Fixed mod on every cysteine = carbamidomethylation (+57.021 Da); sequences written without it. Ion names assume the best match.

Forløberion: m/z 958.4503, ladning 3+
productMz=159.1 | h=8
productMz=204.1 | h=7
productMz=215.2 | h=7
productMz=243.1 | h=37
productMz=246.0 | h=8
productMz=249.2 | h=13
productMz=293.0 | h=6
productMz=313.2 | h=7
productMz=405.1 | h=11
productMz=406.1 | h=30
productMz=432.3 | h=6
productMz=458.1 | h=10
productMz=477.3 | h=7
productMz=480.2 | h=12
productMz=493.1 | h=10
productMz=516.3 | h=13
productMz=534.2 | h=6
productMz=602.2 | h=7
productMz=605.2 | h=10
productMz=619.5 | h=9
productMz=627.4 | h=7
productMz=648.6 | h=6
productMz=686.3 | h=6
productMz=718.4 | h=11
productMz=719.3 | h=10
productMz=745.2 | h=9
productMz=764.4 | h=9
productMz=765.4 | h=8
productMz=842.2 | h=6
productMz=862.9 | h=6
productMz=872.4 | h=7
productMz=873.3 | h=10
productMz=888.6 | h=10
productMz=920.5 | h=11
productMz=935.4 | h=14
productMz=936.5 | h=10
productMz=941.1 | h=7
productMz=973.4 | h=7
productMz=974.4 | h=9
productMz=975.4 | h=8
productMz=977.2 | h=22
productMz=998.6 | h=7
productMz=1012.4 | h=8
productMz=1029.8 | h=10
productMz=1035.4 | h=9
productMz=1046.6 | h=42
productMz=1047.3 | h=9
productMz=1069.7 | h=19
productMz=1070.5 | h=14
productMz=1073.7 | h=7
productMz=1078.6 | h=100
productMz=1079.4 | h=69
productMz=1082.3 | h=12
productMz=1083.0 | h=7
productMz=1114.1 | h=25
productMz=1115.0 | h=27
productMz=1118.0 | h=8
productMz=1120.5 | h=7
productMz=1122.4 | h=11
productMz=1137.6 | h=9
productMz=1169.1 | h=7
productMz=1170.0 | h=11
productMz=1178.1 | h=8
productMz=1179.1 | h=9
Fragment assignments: 159.1 [y3(2+)], 204.1 [y2], 215.2 [a2], 243.1 [b2], 406.1 [b3], 480.2 [y4], 627.4 [y5], 718.4 [b6], 764.4 [y6], 872.4 [b8], 920.5 [b17(2+)], 935.4 [y8], 936.5 [y8 iso1], 973.4 [b9], 998.6 [b19(2+)], 1029.8 [y19(2+)], 1046.6 [b20-H2O(2+)], 1078.6 [y20(2+)], 1114.1 [y21(2+)], 1115.0 [b21-H2O(2+)], 1120.5 [b10], 1169.1 [y22-H2O(2+)], 1178.1 [y22(2+)]
Putative peptide: IEYIQAPGTM[+15.9949]EGGDVMMVGNHFYIGK
Confidence in the match: 35%
Other candidates: IEYIQAPGTMEGGDVMM[+15.9949]VGNHFYIGK (prob. 35%); IEYIQAPGTMEGGDVM[+15.9949]MVGNHFYIGK (prob. 25%)
The fragments leave the site open.
Neutral mass: 2872.329 Da

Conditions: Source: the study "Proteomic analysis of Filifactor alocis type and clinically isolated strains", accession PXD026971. The sample derives from Filifactor alocis. Plate-grown cells (FAA, anaerobic, 3 days) suspended in PBS, digested with PreOmics iST kit; nano-LC C18 (EASY-Spray) 110 min gradient, Orbitrap Fusion DDA, HCD ion trap MS/MS; pooled reference sample for Progenesis label-free quantification. Conditions of this sample: material: cells; medium: fastidious anaerobe agar; time: 3 days; extract: tryptic digest (PreOmics iST). Proteins were proteolysed with trypsin. Precursors were fragmented using HCD; instrument: Orbitrap Fusion. MS2 resolution: low (0.5 m/z tolerance).